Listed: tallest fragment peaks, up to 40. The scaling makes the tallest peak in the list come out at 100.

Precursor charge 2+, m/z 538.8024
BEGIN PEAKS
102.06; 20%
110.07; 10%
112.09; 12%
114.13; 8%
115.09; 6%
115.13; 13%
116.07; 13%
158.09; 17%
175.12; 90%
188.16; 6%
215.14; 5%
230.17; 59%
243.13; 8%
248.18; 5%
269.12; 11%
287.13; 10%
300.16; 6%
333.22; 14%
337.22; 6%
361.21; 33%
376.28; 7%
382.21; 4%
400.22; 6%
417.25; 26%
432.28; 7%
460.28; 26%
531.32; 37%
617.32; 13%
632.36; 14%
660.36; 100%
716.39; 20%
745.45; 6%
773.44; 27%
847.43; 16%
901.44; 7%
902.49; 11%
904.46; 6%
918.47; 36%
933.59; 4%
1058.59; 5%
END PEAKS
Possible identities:
1) [TMT6plex]-MVAELER, firm
Formula: C43[13C]4H82N11[15N]O14S | Calculated mass: 1075.5899 Da | Share of listed intensity explained: 78% | Bond coverage: 6 of 6 | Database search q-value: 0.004
Explained peaks: 102.06 (imm(E)) | 112.09 (imm(R-NH3)) | 158.09 (y(1)-NH3) | 175.12 (y(1)) | 215.14 (EL-CO internal) | 230.17 (intact tag) | 243.13 (EL internal) | 287.13 (y(2)-NH3) | 300.16 (VAE internal) | 333.22 (a(1)) | 361.21 (b(1)) | 400.22 (y(3)-NH3) | 417.25 (y(3)) | 432.28 (a(2)) | 460.28 (b(2)) | 531.32 (b(3)) | 617.32 (y(5)) | 632.36 (a(4)) | 660.36 (b(4)) | 716.39 (y(6)) | 745.45 (a(5)) | 773.44 (b(5)) | 902.49 (b(6))

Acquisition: Sample origin: Staphylococcus aureus. Two-dimensional thermal proteome profiling (temperature and ticagrelor concentration) was used to find proteins whose stability or abundance changes when Staphylococcus aureus lysate or live cells are exposed to the antiplatelet drug ticagrelor. This was part of a study of drug combinations in Gram-positive bacteria, where ticagrelor synergised with cationic antibiotics. Sample conditions: tmt mix: ticagrelor doses and temperatures (2D thermal proteome profiling). Protein cleavage by trypsin. Data were collected on Q Exactive.